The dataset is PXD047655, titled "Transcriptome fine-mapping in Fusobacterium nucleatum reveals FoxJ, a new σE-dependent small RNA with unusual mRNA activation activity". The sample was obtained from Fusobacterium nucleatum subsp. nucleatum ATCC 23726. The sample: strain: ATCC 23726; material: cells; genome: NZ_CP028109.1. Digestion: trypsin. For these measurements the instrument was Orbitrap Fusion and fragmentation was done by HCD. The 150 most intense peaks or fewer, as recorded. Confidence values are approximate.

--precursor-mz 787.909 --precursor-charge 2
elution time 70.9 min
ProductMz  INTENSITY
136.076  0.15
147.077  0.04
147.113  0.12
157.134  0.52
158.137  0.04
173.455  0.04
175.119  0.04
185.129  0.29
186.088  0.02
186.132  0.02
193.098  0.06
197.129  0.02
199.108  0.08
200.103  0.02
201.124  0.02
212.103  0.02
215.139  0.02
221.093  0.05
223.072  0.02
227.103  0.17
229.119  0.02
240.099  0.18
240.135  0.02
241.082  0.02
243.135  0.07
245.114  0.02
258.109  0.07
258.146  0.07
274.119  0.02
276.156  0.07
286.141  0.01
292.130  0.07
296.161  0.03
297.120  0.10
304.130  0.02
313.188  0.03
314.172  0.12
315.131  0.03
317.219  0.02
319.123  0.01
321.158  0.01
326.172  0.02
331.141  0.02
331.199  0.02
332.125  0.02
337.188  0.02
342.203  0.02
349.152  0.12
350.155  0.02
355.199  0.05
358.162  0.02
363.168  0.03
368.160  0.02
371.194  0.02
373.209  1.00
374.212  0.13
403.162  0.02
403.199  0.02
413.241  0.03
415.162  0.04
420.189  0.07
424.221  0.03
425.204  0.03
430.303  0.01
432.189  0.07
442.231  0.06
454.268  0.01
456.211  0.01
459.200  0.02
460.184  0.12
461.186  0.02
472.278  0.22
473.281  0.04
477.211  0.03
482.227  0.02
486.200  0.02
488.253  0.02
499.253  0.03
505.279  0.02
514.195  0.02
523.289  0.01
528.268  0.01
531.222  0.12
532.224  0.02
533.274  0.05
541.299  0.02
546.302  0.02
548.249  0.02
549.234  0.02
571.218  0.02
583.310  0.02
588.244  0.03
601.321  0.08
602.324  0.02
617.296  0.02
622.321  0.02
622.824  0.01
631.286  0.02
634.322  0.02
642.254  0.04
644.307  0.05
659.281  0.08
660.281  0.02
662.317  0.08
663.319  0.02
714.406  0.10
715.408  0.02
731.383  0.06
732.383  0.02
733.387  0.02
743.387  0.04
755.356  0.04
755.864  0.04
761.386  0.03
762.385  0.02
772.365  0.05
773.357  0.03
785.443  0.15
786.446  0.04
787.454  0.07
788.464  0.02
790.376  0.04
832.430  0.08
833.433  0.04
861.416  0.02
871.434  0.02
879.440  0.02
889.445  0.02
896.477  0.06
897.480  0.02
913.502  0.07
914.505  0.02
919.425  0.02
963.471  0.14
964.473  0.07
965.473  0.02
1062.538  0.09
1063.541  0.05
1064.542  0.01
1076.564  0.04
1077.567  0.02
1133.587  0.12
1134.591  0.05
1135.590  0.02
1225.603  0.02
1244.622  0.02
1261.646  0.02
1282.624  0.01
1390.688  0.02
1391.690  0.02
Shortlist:
* AIEQGYQALEVPEK 0.99
PTMs: none
Molecular formula: C70H111N17O24
Matched intensity: 72%
From protein: Acyl-CoA dehydrogenase, C-terminal domain protein (acdA, D5REL3)
Measured neutral mass: 1573.803 Da
Order not fixed by the main ion series: A1-I2
Fragment ions: 136.08: Y immonium | 147.11: y1 | 157.13: a2 | 158.14: a2 iso1 | 185.13: b2 | 186.09: internal QG | 186.13: b2 iso1 | 193.10: internal GY-CO | 197.13: internal VP | 199.11: internal PE-CO | 200.10: internal QA | 201.12: internal EV-CO | 215.14: internal IE-CO | 221.09: internal GY | 227.10: internal PE | 229.12: internal EV | 240.10: internal EQ-H2O | 243.14: internal IE | 258.11: internal EQ | 258.15: y2-H2O | 276.16: y2 | 292.13: internal YQ | 296.16: b3-H2O | 297.12: internal EQG-H2O | 313.19: internal QAL | 314.17: b3 | 315.13: internal EQG | 326.17: internal EVP | 342.20: internal LEV | 349.15: internal QGY | 350.16: internal QGY iso1 | 355.20: y3-H2O | 363.17: internal YQA | 371.19: internal IEQ | 373.21: y3 | 374.21: y3 iso1 | 413.24: internal ALEV | 420.19: internal GYQA | 424.22: b4-H2O | 425.20: b4-NH3 | 442.23: b4 | 454.27: y4-H2O | 472.28: y4 | 473.28: y4 iso1 | 477.21: internal QGYQ | 482.23: b5-NH3 | 499.25: b5 | 583.31: y5-H2O | 601.32: y5 | 602.32: y5 iso1 | 622.32: y11-H2O++ | 622.82: y11-H2O++ iso1 | 634.32: a6 | 644.31: b6-H2O | 662.32: b6 | 663.32: b6 iso1 | 714.41: y6 | 715.41: y6 iso1 | 743.39: y13-H2O++ | 762.39: a7 | 772.37: b7-H2O | 785.44: y7 | 786.45: y7 iso1 | 790.38: b7 | 861.42: b8 | 896.48: y8-NH3 | 897.48: y8-NH3 iso1 | 913.50: y8 | 914.51: y8 iso1 | 1076.56: y9 | 1077.57: y9 iso1 | 1133.59: y10 | 1134.59: y10 iso1 | 1135.59: y10 iso2 | 1244.62: y11-NH3 | 1261.65: y11 | 1390.69: y12 | 1391.69: y12 iso1